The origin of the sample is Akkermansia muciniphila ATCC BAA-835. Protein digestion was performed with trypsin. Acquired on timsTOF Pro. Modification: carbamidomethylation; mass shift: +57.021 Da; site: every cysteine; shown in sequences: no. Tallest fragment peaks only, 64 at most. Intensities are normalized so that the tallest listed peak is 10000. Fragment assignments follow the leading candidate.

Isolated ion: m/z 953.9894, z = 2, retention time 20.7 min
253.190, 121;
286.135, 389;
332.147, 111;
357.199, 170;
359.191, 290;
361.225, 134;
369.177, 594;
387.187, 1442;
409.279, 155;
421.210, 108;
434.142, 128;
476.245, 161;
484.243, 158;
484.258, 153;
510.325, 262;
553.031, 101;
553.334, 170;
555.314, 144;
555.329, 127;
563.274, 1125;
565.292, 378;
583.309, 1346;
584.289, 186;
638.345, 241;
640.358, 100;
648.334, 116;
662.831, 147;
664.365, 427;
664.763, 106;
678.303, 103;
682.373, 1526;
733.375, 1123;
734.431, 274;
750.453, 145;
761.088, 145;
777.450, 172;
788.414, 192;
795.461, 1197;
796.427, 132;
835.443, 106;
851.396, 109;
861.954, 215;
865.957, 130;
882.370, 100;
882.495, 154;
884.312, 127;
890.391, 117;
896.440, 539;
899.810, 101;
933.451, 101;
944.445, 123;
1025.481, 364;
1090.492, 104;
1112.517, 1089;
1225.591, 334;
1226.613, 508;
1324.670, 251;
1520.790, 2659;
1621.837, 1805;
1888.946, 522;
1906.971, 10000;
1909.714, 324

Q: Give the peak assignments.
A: b_3 at 286.14, a_4 at 359.19, y_3 at 361.23, b_4-18 at 369.18, b_4 at 387.19, internal PVVL at 409.28, internal YGIS at 421.21, y_4 at 476.25, b_5 at 484.24, a_6 at 555.31, y_5 at 563.27, b_6-18 at 565.29, b_6 at 583.31, y_12^2 at 662.83, b_7-18 at 664.37, b_7 at 682.37, y_7 at 733.38, b_8-18 at 777.45, b_8 at 795.46, b_9 at 882.50, y_8 at 896.44, y_9 at 1025.48, y_10 at 1112.52, y_11 at 1225.59, y_12 at 1324.67, y_14 at 1520.79, y_15 at 1621.84, parent at 1906.97

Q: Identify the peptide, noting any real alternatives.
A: EGVTPVVLSEYGISDVSR (99%)

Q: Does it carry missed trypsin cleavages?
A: No site was missed.

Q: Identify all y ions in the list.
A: y3, y4, y5, y7, y8, y9, y10, y11, y12, y14 and y15.